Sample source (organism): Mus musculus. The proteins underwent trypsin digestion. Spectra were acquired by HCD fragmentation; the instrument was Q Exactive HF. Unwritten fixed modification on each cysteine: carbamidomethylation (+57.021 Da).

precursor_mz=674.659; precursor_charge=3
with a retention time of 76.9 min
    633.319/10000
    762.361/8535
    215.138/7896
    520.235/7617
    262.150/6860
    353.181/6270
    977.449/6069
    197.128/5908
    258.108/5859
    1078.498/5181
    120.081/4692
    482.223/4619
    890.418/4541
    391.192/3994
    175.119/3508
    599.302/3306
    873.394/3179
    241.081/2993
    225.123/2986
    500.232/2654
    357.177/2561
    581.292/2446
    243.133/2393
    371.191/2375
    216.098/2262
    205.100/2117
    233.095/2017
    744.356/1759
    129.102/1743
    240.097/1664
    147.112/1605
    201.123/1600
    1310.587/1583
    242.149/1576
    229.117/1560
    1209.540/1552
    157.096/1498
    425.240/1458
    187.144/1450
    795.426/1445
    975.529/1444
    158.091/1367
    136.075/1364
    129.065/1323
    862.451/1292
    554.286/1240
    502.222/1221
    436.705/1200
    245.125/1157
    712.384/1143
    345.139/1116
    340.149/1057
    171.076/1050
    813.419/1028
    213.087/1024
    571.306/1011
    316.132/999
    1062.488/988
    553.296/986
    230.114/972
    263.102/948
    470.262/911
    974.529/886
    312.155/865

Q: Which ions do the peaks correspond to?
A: 175.119 (y1), 262.150 (y2), 391.192 (y3), 520.235 (y4), 633.319 (y5), 762.361 (y6), 890.418 (y7), 977.449 (y8), 1078.498 (y9), 1209.540 (y10), 1310.587 (y11), 243.133 (b2), 371.191 (b3), 500.232 (b4), 599.302 (b5), 712.384 (b6), 158.091 (y1-NH3), 245.125 (y2-NH3), 502.222 (y4-H2O), 744.356 (y6-H2O), 873.394 (y7-NH3), 436.705 (y7-H2O²⁺), 225.123 (b2-H2O), 353.181 (b3-H2O), 482.223 (b4-H2O), 581.292 (b5-H2O), 795.426 (b7-H2O), 215.138 (a2), 571.306 (a5), 201.123 (int EV-CO), 205.100 (int TM-CO), 216.098 (int SQ), 229.117 (int EV), 230.114 (int QE-CO), 233.095 (int TM), 240.097 (int QE-H2O), 242.149 (int LQ), 258.108 (int QE), 345.139 (int SQE), 357.177 (int QEV), 470.262 (int LQEV)

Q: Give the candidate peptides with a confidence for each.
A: ELQEVITMTSQELEESR (0.99)

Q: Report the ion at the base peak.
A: For m/z 633.319, the assignment is y5: the last 5 residues (LEESR), charge 1+.

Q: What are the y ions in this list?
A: y1, y2, y3, y4, y5, y6, y7, y8, y9, y10 and y11.

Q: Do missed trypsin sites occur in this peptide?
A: No missed sites.

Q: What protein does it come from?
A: Golgin subfamily A member 3 (Golga3, P55937), residues 1060 to 1076.